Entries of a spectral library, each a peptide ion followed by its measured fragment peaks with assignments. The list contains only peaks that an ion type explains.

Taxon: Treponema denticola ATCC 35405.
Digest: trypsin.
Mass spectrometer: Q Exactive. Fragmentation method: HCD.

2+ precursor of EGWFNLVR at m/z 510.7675
120.081 = 56 imm(F)
158.093 = 6 y1-NH3
159.079 = 3 a2
159.092 = 100 imm(W)
169.061 = 7 b2-H2O
175.119 = 36 y1
185.165 = 3 internal-LV-CO
187.071 = 2 b2
200.140 = 4 internal-NL-CO
213.160 = 3 internal-LV
216.114 = 4 internal-GW-CO
228.135 = 5 internal-NL
244.110 = 6 internal-GW
257.161 = 8 y2-NH3
262.118 = 15 internal-FN
274.188 = 14 y2
327.202 = 3 internal-NLV
355.140 = 8 b3-H2O
370.245 = 3 y3-NH3
375.204 = 7 internal-FNL
387.272 = 18 y3
409.221 = 2 y6-NH3 2+
484.289 = 10 y4-NH3
501.315 = 39 y4
631.358 = 7 y5-NH3
648.383 = 49 y5
834.464 = 6 y6
891.489 = 4 y7
Reliability: high, 99%